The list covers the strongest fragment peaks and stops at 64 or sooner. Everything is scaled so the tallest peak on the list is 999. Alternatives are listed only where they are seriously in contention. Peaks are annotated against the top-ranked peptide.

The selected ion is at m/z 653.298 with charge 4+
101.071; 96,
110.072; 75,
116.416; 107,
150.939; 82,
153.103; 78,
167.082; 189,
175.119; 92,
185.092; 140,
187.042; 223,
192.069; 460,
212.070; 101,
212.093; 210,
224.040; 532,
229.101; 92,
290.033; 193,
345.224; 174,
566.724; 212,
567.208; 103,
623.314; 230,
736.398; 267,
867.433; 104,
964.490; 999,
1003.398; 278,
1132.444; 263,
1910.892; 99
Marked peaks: imm(Q) = 101.07; imm(H) = 110.07; internal-PS-H2O = 167.08; y1 = 175.12; internal-PS = 185.09; internal-PM = 229.10; y3 = 345.22; b9(2+) = 566.72; y5 = 623.31; y6 = 736.40; y7 = 867.43; y8 = 964.49; b8 = 1003.40; b9 = 1132.44
Candidates:
  RYGHNEMDEPSTTQPMLYDAVR: 0.90
Modifications: none
Molecular formula: C110H168N32O38S2
Calculated monoisotopic mass: 2609.1639 Da
Bond coverage: 8 of 21
Protein: 2-oxoglutarate dehydrogenase E1 component (odhA, P23129)
Protein's organism: Bacillus subtilis
Measured neutral mass: 2609.163 Da

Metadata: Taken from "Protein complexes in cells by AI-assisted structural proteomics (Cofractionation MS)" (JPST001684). organism=Bacillus subtilis subsp. subtilis str. 168. Sample details: strain: 168. Proteolysis was carried out with trypsin. Mass spectrometer: Q Exactive.